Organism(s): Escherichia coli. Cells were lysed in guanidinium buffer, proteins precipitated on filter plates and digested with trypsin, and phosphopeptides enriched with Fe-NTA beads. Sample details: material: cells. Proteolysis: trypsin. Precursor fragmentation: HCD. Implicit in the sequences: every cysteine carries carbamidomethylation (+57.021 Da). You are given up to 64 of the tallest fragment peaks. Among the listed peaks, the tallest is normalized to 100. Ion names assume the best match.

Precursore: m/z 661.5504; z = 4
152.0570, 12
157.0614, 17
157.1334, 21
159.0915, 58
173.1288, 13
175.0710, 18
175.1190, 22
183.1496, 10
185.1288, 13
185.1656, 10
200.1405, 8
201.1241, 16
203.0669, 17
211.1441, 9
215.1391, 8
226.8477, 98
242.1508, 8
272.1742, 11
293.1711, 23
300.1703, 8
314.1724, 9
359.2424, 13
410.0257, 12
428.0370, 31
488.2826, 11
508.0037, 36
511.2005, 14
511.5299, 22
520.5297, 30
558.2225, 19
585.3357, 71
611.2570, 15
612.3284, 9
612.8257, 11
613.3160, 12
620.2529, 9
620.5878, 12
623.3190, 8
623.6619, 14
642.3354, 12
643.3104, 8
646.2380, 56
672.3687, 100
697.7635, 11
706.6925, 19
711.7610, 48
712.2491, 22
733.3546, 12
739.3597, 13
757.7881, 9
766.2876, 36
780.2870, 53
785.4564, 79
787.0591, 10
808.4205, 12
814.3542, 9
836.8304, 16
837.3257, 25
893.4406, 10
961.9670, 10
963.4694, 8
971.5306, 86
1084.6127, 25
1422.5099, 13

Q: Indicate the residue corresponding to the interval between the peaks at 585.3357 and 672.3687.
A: Observed difference: 87.0330. Matching residue: serine (S). Residue mass: 87.0320.

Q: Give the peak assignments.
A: 175.1190: y1 +R; 359.2424: y3 +IA; 488.2826: y4 +E; 585.3357: y5 +P; 293.1711: y5++; 672.3687: y6 +S; 785.4564: y7 +L; 971.5306: y8 +W; 1084.6127: y9 +L; 893.4406: y15++; 961.9670: y16++ +H; 203.0669: b2 +SD; 646.2380: b11++; 1422.5099: b12 +M; 711.7610: b12++; 780.2870: b13++ +H; 520.5297: b13+++; 836.8304: b14++ +L; 558.2225: b14+++; 620.2529: b15+++ +W; 175.0710: a2; 157.1334: internal IA-CO; 173.1288: internal LS-CO; 185.1288: internal IA; 201.1241: internal LS; 272.1742: internal LW-CO; 300.1703: internal LW; 314.1724: internal EIA; 159.0915: W immonium; 620.5878: b15+++ 13C; 837.3257: b14++ 13C

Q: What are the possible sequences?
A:
  SDEDHHHGDFNMHLWLSPEIAR [99%]

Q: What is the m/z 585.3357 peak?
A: The signal at m/z 585.3357 is annotated y5: the last 5 residues (PEIAR), charge 1+.

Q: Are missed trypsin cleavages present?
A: The peptide contains none.

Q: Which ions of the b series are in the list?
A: b2, b11, b12, b13, b14 and b15.

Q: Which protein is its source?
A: High-affinity zinc uptake system protein ZnuA (znuA, P39172), residues 131 to 152.